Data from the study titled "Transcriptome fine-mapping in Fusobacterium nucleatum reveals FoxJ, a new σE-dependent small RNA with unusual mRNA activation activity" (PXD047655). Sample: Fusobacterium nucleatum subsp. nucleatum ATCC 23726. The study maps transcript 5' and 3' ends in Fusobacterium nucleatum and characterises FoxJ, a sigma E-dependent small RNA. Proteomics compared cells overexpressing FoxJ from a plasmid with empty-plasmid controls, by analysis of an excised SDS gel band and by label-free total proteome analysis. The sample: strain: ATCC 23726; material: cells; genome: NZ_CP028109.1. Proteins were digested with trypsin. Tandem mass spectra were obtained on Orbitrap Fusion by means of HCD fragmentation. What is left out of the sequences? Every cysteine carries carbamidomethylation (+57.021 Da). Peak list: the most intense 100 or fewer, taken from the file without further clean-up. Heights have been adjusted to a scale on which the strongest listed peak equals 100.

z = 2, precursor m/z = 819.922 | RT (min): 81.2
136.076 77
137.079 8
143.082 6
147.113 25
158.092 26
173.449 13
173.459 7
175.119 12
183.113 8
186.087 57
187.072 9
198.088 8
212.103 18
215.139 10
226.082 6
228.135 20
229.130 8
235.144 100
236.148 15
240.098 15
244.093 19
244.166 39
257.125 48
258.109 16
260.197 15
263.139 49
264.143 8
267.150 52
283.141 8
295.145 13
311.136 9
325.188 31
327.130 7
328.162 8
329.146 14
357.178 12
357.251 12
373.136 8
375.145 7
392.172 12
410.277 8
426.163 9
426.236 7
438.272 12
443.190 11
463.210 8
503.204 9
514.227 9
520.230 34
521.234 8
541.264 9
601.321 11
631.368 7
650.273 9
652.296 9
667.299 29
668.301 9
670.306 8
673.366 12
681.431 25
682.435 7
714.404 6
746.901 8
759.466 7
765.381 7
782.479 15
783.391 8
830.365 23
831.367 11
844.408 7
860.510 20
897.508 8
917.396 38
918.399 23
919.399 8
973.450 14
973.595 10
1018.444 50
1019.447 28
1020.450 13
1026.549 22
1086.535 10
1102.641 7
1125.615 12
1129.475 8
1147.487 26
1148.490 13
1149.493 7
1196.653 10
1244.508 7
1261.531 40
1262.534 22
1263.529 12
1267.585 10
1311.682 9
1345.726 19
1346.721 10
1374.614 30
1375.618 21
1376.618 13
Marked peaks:
147.113 y1
244.166 y2
357.251 y3
681.431 y6
782.479 y7
897.508 y8
1026.549 y9
1125.615 y10
1196.653 y11
1311.682 y12
186.087 b2
257.125 b3
328.162 b4
443.190 b5
514.227 b6
240.098 b3-NH3
311.136 b4-NH3
426.163 b5-NH3
158.092 a2
229.130 a3
258.109 int AAD
325.188 int PNL
329.146 int AAAD
357.178 int ADAV
426.236 int TPNL
438.272 int PNLL
682.435 y6 M+1
Candidates:
1. NAAADAVEDTPNLLPK [secure, 99%]
Modified residues: none
Calculated monoisotopic mass: 1637.8261 Da
Bonds covered: 12 of 15
Taxon: Fusobacterium nucleatum
Residues whose order the peaks leave open: N1-A2, P11-L13
Likely interfering peptide: YVLNETSYFGAGCR/2 at m/z 818.88, with y1 175.119, b2 263.139, y3 392.172, y4 463.210, y5 520.230, y6 667.299, y7 830.365, y8 917.396, y9 1018.444, y10 1147.487, y11 1261.531, y12 1374.614